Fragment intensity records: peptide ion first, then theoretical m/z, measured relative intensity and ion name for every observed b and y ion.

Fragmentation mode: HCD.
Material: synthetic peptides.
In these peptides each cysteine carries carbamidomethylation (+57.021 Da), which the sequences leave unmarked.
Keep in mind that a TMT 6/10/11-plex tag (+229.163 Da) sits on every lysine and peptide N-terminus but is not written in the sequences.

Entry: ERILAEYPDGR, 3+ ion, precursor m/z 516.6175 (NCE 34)
BEGIN PEAKS
• [658.856 1000] [b9(2+)]
• [232.140 920] [y2]
• [471.285 260] [b6(2+)]
• [552.816 210] [b7(2+)]
• [444.220 130] [y4]
• [607.283 110] [y5]
• [175.119 90] [y1]
• [258.161 80] [b2(2+)]
• [807.363 60] [y7]
• [222.614 50] [y4(2+)]
• [687.367 50] [b10(2+)]
• [406.763 40] [b5(2+)]
• [736.326 40] [y6]
• [941.562 40] [b6]
• [601.343 30] [b8(2+)]
• [347.167 20] [y3]
• [371.245 20] [b4(2+)]
• [595.320 20] [y10(2+)]
• [920.447 20] [y8]
• [1104.625 20] [b7]
• [304.145 10] [y5(2+)]
• [359.213 10] [b1]
• [1033.531 10] [y9]
END PEAKS

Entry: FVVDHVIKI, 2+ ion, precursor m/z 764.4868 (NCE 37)
BEGIN PEAKS
• [690.402 1000] [b4]
• [377.239 460] [b1]
• [602.444 440] [y3]
• [489.360 370] [y2]
• [827.461 370] [b5]
• [838.571 370] [y5]
• [476.307 340] [b2]
• [698.939 300] [b8(2+)]
• [926.530 250] [b6]
• [701.512 200] [y4]
• [953.598 150] [y6]
• [1052.667 140] [y7]
• [1039.614 110] [b7]
• [576.371 80] [y8(2+)]
END PEAKS

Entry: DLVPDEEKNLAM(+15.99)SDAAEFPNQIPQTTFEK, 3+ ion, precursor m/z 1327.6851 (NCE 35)
BEGIN PEAKS
• [1079.593 1000] [y7]
• [557.350 340] [b3]
• [458.281 180] [b2]
• [376.276 150] [y1]
• [345.197 120] [b1]
• [1152.078 120] [b17(2+)]
• [854.482 100] [y5]
• [1016.519 100] [b14(2+)]
• [753.434 90] [y4]
• [769.429 90] [b5]
• [1192.677 80] [y8]
• [1531.832 80] [y11]
• [652.387 70] [y3]
• [841.972 70] [b11(2+)]
• [1225.612 70] [b18(2+)]
• [505.318 60] [y2]
• [806.453 60] [b10(2+)]
• [1087.556 60] [b16(2+)]
• [749.911 40] [b9(2+)]
• [1052.038 40] [b15(2+)]
• [540.300 30] [y7(2+)]
• [898.472 30] [b6]
• [915.490 30] [b12(2+)]
• [1331.160 30] [b20(2+)]
• [766.420 20] [y11(2+)]
• [982.541 20] [y6]
• [1242.120 20] [y20(2+)]
• [1274.138 20] [b19(2+)]
END PEAKS

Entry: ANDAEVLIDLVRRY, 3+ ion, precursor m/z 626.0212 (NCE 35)
BEGIN PEAKS
• [353.722 1000] [y5(2+)]
• [730.357 917] [b5]
• [530.277 500] [b3]
• [829.425 500] [b6]
• [673.893 333] [y11(2+)]
• [573.853 250] [y9(2+)]
• [601.314 250] [b4]
• [942.509 250] [b7]
• [1170.620 167] [b9]
• [338.182 83] [y2]
• [706.436 83] [y5]
• [769.941 83] [b12(2+)]
END PEAKS

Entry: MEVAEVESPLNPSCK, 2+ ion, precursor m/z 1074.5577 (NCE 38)
BEGIN PEAKS
• [720.391 1000] [y4]
• [490.253 760] [b2]
• [789.401 680] [b5]
• [589.322 410] [b3]
• [660.359 380] [b4]
• [888.470 300] [b6]
• [1017.512 290] [b7]
• [361.211 260] [b1]
• [834.434 240] [y5]
• [376.276 230] [y1]
• [536.306 220] [y2]
• [1044.571 220] [y7]
• [1104.544 170] [b8]
• [1131.603 120] [y8]
• [623.338 70] [y3]
• [1260.646 50] [y9]
• [1359.714 40] [y10]
• [1428.724 40] [b11]
• [947.518 30] [y6]
• [1314.681 30] [b10]
• [1201.597 20] [b9]
• [1488.757 20] [y11]
• [1559.794 20] [y12]
END PEAKS

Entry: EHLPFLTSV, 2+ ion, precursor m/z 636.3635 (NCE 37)
BEGIN PEAKS
• [609.356 1000] [b3]
• [496.272 670] [b2]
• [427.242 440] [b5(2+)]
• [353.708 420] [b4(2+)]
• [205.118 180] [y2]
• [359.213 160] [b1]
• [853.477 110] [b5]
• [483.784 40] [b6(2+)]
• [118.086 30] [y1]
• [306.166 30] [y3]
• [706.409 30] [b4]
• [966.561 20] [b6]
END PEAKS

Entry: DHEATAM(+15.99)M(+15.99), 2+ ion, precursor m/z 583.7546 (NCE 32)
BEGIN PEAKS
• [854.421 1000] [b6]
• [783.383 850] [b5]
• [313.089 820] [y2]
• [682.336 700] [b4]
• [427.714 660] [b6(2+)]
• [501.232 660] [b7(2+)]
• [166.053 580] [y1]
• [611.299 530] [b3]
• [392.195 450] [b5(2+)]
• [1001.456 320] [b7]
• [482.256 240] [b2]
• [384.126 230] [y3]
• [341.672 210] [b4(2+)]
• [345.197 130] [b1]
• [485.173 120] [y4]
• [556.211 40] [y5]
END PEAKS